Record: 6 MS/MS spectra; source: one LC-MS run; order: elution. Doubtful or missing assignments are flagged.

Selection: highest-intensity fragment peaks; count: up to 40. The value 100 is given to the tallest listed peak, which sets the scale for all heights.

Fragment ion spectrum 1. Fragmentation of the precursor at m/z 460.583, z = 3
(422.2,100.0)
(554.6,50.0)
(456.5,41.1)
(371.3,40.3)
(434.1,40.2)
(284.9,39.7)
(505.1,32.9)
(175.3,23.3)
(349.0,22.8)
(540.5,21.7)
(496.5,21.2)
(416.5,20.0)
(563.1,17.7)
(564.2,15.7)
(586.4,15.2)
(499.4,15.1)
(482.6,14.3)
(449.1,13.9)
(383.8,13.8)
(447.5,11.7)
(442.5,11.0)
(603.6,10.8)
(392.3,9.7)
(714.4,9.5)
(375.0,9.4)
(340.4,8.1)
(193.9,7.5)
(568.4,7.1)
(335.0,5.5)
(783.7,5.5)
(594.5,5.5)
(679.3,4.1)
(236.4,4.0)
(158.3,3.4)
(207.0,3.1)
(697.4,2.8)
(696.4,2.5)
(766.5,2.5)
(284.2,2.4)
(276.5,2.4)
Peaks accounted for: {"175.3": "y1", "371.3": "y3", "586.4": "y5", "714.4": "y6", "193.9": "b1^2", "603.6": "b8^2", "158.3": "y1-17", "697.4": "y6-17", "449.1": "y8-98^2", "456.5": "b6-98^2", "496.5": "b6-18^2", "594.5": "b8-18^2", "284.9": "b3-98^2 or y5-18^2", "349.0": "b4-98^2 or y6-18^2", "392.3": "b5-98^2 or y7-98^2", "499.4": "b2 or y4", "505.1": "b7-98^2 or b6^2"}
Putative peptide: [TMT6plex]-RIS[Phospho]QSQPVR
Certainty: strong, 90%
Could also be: [TMT6plex]-RISQS[Phospho]QPVR (very weak, 5%)
Positional isomers that this scan does not fully resolve.

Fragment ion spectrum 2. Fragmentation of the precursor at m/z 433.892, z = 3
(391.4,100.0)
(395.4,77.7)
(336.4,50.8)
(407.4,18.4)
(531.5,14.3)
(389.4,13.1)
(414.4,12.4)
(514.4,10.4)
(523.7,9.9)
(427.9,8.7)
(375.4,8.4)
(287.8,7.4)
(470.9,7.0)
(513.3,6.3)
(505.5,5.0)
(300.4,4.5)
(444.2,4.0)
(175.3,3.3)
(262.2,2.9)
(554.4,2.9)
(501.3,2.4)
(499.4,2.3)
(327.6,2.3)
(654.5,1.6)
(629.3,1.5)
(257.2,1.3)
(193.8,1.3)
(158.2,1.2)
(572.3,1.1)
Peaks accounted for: {"262.2": "y2", "375.4": "y3", "629.3": "y5", "499.4": "b2", "336.4": "b4^2", "444.2": "y4-18", "414.4": "b6-98^2", "470.9": "b7-98^2", "514.4": "b8-98^2", "554.4": "b8-18^2", "427.9": "precursor-18^3"}
Putative peptide: [TMT6plex]-RLGDS[Phospho]SLSR
Certainty: strong, 90%

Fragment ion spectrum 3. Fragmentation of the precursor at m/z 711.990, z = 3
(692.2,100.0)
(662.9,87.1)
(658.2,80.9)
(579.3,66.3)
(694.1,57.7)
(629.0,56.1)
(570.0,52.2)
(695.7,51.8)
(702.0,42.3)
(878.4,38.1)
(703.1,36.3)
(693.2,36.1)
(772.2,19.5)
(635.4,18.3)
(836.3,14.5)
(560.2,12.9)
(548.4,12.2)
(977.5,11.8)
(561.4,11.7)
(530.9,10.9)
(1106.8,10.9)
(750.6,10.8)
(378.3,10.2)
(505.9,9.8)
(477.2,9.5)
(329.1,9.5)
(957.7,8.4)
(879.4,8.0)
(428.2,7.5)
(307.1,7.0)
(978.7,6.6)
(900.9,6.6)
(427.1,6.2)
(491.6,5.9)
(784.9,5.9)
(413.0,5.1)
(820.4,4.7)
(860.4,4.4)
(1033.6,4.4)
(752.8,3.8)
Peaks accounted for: {"477.2": "y4", "548.4": "y5", "635.4": "y6", "692.2": "y7", "878.4": "y8", "977.5": "y9", "378.3": "b4^2", "579.3": "b7^2", "629.0": "b8^2", "750.6": "b10^2", "860.4": "y8-18", "329.1": "b4-98^2", "505.9": "b6-18^2", "784.9": "b11-18^2", "820.4": "b12-18^2", "693.2": "y7 isotope", "879.4": "y8 isotope"}
Putative peptide: [TMT6plex]-RS[Phospho]SDSWEVWGSASTNR
Certainty: very weak, 35%
Could also be: [TMT6plex]-RSS[Phospho]DSWEVWGSASTNR (very weak, 30%); [TMT6plex]-RSSDS[Phospho]WEVWGSASTNR (very weak, 30%)
Positional isomers that this scan does not fully resolve.

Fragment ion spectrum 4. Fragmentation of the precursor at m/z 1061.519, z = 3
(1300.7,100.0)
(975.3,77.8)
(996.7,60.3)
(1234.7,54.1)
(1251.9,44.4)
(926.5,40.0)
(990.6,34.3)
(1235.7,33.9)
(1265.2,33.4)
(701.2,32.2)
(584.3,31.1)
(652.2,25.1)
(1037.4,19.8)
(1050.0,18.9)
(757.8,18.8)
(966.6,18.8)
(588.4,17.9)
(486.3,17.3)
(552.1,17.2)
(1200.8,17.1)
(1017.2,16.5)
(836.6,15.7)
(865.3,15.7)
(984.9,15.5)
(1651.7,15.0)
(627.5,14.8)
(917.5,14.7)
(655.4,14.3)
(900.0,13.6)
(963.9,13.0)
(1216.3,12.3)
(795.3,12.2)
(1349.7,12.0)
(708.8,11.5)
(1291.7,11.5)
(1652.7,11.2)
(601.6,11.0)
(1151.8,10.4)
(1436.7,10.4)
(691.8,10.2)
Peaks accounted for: {"836.6": "y8", "1234.7": "y12", "1349.7": "y13", "1436.7": "y14", "1651.7": "y17", "795.3": "b13^2", "917.5": "b16^2", "975.3": "b17^2", "486.3": "y4-18", "627.5": "b4-98", "926.5": "b17-98^2", "584.3": "a3", "1235.7": "y12 isotope", "1652.7": "y17 isotope"}
Putative peptide: [TMT6plex]-SQS[Phospho]LPHSATVTLGGTSDPSTLSSSALSER
Certainty: very weak, 25%
Could also be: [TMT6plex]-SQSLPHSAT[Phospho]VTLGGTSDPSTLSSSALSER (very weak, 15%); [TMT6plex]-SQSLPHSATVT[Phospho]LGGTSDPSTLSSSALSER (very weak, 15%); [TMT6plex]-S[Phospho]QSLPHSATVTLGGTSDPSTLSSSALSER (very weak, 15%); other (very weak, 30%)
Positional isomers that this scan does not fully resolve.

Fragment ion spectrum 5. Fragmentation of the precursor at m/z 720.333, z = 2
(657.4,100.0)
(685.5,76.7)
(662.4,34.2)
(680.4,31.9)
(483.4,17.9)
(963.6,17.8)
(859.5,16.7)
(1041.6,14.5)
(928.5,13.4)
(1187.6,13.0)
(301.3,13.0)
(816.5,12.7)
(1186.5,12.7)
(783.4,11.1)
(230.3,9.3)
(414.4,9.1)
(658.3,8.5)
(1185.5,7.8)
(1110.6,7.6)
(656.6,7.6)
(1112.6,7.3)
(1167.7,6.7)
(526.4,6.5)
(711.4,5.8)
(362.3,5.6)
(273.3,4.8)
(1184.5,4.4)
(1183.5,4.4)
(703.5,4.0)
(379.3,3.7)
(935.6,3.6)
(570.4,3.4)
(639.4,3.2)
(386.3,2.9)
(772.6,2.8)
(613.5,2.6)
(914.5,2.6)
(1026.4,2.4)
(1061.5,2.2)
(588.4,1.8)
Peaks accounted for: {"379.3": "y3", "526.4": "y4", "657.4": "y5", "772.6": "y6", "859.5": "y7", "1026.4": "y8", "301.3": "b1", "414.4": "b2", "783.4": "b5", "914.5": "b6", "1061.5": "b7", "362.3": "y3-17", "639.4": "y5-18", "928.5": "y8-98", "1041.6": "y9-98", "483.4": "b3-98", "570.4": "b4-98", "685.5": "b5-98", "816.5": "b6-98", "963.6": "b7-98", "1110.6": "b8-98", "1167.7": "b9-98", "273.3": "a1", "386.3": "a2", "711.4": "precursor-18^2", "658.3": "y5 isotope"}
Putative peptide: [TMT6plex]-AIS[Phospho]SDMFFGR
Certainty: strong, 90%
Could also be: [TMT6plex]-AISS[Phospho]DMFFGR (very weak, 5%)
Positional isomers that this scan does not fully resolve.

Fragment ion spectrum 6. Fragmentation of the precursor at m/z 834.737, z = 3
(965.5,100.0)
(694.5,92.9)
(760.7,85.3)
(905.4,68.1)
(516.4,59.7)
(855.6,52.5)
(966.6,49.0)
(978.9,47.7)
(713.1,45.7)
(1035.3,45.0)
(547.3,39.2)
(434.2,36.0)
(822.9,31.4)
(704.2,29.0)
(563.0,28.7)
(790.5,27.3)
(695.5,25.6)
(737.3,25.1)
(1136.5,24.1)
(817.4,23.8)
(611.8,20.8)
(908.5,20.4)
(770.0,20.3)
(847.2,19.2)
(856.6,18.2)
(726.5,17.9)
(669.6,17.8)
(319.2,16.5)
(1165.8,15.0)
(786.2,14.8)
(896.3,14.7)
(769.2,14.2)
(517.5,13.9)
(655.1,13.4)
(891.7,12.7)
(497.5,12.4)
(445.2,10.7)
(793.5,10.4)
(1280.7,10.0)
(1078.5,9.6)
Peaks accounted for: {"319.2": "y3", "434.2": "y4", "547.3": "y5", "694.5": "y6", "793.5": "y7", "908.5": "y8", "965.5": "y9", "1078.5": "y10", "1165.8": "y11", "1280.7": "y12", "445.2": "b2", "516.4": "b3", "726.5": "b5", "611.8": "b9^2", "669.6": "b10^2", "713.1": "b11^2", "905.4": "b15^2", "978.9": "b16^2", "1035.3": "b17^2", "1136.5": "b19^2", "563.0": "b9-98^2", "855.6": "b14^2 or b6", "517.5": "b3 isotope", "695.5": "y6 isotope", "966.6": "y9 isotope"}
Putative peptide: [TMT6plex]-SQAPLESS[Phospho]LDSLGDVFLDSGR
Certainty: weak, 60%
Could also be: [TMT6plex]-SQAPLES[Phospho]SLDSLGDVFLDSGR (weak, 40%)
Positional isomers that this scan does not fully resolve.

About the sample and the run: Taxon: Homo sapiens. Recorded for this sample: strain: ALL-5 primary acute lymphoblastic leukemia cells; material: cells (G1 phase, elutriated); health: acute lymphoblastic leukemia; medium: Iscove's Modified Dulbecco's Medium with supplements; extract: phosphopeptide enriched (TiO2 and Fe-NTA). Cleaved with trypsin. Mass spectrometer: Orbitrap Fusion Lumos. Fragments were measured at unit resolution, so match them within 0.5 m/z.